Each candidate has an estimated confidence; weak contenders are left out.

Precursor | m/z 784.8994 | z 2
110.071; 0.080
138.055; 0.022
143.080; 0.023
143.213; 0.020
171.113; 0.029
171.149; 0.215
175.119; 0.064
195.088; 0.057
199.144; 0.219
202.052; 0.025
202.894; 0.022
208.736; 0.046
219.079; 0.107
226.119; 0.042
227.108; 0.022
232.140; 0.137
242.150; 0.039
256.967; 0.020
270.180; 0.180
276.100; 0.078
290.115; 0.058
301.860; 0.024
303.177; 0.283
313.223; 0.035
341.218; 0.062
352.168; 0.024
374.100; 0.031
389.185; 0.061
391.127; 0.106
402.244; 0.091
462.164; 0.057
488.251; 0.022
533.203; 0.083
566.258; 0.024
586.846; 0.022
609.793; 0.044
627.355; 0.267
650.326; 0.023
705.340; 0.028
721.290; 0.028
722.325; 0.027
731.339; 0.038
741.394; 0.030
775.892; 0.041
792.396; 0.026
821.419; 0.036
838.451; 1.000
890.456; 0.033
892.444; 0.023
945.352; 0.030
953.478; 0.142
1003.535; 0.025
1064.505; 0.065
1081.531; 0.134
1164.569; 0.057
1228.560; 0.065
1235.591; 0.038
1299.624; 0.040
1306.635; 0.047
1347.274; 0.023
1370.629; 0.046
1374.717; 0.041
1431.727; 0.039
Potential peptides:
1) VVAAM[Oxidation]QDPNPQVAGR (confidence 99%)
Molecular formula: C65H109N21O22S
Monoisotopic mass: 1567.7777 Da
Precursor error: +4.2 ppm
Bonds covered: 12 of 14
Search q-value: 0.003
What each peak is: int. AA at 143.080 | int. VA at 171.113 | a2 at 171.149 | y1 at 175.119 | b2 at 199.144 | int. AM[Oxidation] at 219.079 | int. PQ at 226.119 | y2 at 232.140 | int. VAA at 242.150 | b3 at 270.180 | int. M[Oxidation]Q at 276.100 | int. AAM[Oxidation] at 290.115 | y3 at 303.177 | a4 at 313.223 | b4 at 341.218 | int. VAAM[Oxidation] at 389.185 | int. M[Oxidation]QD at 391.127 | y4 at 402.244 | int. AM[Oxidation]QD at 462.164 | b5 at 488.251 | y6 at 627.355 | b7 at 731.339 | y7 at 741.394 | prec-H2O 2+ at 775.892 | y8-NH3 at 821.419 | y8 at 838.451 | y9 at 953.478 | y10-NH3 at 1064.505 | y10 at 1081.531 | y11-CH4SO at 1164.569 | y11 at 1228.560 | y12 at 1299.624 | y13 at 1370.629

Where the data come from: Digested with trypsin. Spectra were recorded on Q Exactive using HCD fragmentation.